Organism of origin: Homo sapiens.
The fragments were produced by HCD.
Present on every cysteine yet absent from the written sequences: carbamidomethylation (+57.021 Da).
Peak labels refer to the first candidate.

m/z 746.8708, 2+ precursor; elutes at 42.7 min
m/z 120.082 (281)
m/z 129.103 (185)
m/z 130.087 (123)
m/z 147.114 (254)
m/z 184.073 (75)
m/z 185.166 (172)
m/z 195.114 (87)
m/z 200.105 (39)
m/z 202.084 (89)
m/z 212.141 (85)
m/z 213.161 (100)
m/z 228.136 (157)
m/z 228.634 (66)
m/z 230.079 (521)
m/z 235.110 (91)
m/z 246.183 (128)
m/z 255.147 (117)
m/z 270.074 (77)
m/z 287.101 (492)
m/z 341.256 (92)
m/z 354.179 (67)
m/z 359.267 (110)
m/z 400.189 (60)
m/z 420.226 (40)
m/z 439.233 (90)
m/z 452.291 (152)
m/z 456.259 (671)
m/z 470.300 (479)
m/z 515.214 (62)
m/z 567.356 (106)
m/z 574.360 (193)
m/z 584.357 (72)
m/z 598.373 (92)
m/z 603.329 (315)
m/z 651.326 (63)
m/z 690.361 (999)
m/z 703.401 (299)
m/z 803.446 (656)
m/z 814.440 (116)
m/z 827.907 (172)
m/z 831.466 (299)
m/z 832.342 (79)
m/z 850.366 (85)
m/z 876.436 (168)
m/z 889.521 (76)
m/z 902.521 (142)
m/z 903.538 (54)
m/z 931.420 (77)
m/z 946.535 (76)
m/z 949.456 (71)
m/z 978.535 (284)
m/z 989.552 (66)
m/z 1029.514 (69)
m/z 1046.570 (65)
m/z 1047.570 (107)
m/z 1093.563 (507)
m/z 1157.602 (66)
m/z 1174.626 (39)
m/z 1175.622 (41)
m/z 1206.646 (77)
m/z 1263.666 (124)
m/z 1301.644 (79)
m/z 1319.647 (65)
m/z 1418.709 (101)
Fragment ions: 120.082 [immonium F], 129.103 [y1-H2O+], 130.087 [y1-NH3+], 147.114 [y1+], 185.166 [int. LV-CO], 202.084 [a2+], 213.161 [int. LV], 230.079 [b2+], 246.183 [y2+], 270.074 [b3-NH3+], 287.101 [b3+], 341.256 [y3-H2O+], 359.267 [y3+], 400.189 [b4+], 470.300 [y4-NH3+], 515.214 [b5+], 574.360 [y5+], 703.401 [y6+], 814.440 [y7-NH3+], 831.466 [y7+], 978.535 [y8+], 1093.563 [y9+], 1206.646 [y10+], 1263.666 [y11+]
Putative peptide: NDGLDFQESQLVK
Estimated confidence: near certain
Also possible: nothing close
Modifications: none; Share of listed intensity explained: 47%; Cleavages seen: 10 of 12; Organism: Homo sapiens